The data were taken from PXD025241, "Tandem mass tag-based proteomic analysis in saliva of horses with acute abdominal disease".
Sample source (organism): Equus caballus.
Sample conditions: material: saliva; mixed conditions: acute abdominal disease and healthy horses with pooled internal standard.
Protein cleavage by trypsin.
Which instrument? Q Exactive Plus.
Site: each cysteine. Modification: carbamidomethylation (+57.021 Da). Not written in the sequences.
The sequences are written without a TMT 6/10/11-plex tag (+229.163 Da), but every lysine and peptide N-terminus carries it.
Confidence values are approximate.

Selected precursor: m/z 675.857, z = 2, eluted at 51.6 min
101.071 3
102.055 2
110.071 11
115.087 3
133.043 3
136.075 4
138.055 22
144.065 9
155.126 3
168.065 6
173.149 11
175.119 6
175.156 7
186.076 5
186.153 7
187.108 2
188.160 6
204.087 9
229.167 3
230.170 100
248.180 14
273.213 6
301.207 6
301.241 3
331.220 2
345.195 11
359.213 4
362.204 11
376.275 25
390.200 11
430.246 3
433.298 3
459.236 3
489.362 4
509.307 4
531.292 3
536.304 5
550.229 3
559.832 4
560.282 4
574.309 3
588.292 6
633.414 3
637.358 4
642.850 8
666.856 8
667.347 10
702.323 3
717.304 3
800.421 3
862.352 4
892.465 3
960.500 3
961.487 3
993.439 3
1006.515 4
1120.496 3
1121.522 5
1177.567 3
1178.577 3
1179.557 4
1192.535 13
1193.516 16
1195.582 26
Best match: DNENCLK
Match probability: 0.85
PTMs: only the fixed ones | Theoretical neutral mass: 1349.7015 Da | Share of listed intensity explained: 37% | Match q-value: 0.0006 | Source protein: VWFD domain-containing protein (A0A3Q2HF40) | Protein positions: 408-414 | Observed mass: 1349.699 Da | Termini: one end was not made by the enzyme | Residues the ladder does not order: E3-N4
Fragment assignments:
imm(E)	102.055
imm(C(cam))	133.043
tag ion	230.170
b1	345.195
y1	376.275
b2	459.236
y2	489.362
a3	560.282
precursor-H2O 2+	666.856
precursor-NH3 2+	667.347
b4	702.323
b5	862.352
y5	892.465
y6	1006.515